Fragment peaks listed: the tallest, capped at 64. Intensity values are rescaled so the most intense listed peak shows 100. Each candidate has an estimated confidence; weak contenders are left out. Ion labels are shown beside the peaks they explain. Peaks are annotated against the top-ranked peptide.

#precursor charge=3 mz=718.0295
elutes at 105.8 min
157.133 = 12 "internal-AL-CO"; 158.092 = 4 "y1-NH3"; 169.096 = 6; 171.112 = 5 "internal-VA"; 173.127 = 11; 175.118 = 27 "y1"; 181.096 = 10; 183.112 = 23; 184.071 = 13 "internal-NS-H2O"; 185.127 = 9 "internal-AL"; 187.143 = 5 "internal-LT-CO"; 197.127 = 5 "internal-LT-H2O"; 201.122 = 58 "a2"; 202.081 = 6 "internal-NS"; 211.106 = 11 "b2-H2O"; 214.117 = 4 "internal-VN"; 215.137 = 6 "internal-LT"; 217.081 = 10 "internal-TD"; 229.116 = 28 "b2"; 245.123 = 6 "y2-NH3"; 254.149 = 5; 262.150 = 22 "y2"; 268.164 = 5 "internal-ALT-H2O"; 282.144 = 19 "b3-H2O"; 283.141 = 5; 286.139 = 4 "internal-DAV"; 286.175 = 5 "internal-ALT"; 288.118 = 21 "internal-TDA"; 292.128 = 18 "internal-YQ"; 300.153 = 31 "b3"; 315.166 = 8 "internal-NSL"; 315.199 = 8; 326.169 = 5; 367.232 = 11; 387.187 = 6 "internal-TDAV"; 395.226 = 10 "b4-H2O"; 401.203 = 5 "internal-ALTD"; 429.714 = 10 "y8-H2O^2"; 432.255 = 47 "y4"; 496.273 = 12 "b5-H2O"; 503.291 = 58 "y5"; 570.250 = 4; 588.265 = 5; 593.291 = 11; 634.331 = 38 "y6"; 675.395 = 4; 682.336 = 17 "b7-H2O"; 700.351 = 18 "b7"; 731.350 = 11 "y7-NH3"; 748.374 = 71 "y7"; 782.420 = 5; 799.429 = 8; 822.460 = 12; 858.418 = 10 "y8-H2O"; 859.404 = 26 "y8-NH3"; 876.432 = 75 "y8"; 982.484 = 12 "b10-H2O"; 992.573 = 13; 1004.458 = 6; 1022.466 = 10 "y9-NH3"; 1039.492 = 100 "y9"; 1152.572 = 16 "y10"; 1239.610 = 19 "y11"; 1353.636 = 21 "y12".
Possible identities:
  EVALTDAVNSLYQNMAGLSR, 0.99
Mods: none
Mass error: +1.7 ppm
Matched intensity: 86%
Cleavages seen: 14 of 19
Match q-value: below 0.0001
Protein: Large ribosomal subunit protein eL20 domain-containing protein (PANT1444_LOCUS13721, A0A7S0HMV8)
Order taken from the database: E1-V2, L4-A7, G17-L18

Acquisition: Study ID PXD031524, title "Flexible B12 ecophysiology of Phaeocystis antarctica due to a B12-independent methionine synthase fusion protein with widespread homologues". Organism of origin: Phaeocystis antarctica. The study examines how the Antarctic haptophyte Phaeocystis antarctica responds to a matrix of iron and vitamin B12 conditions, testing whether it requires B12. Cultures were analysed by label-free shotgun proteomics with proteogenomics, which detected a B12-independent methionine synthase fusion protein (MetE-fusion). The peptides result from digestion with trypsin. Which instrument? Q Exactive.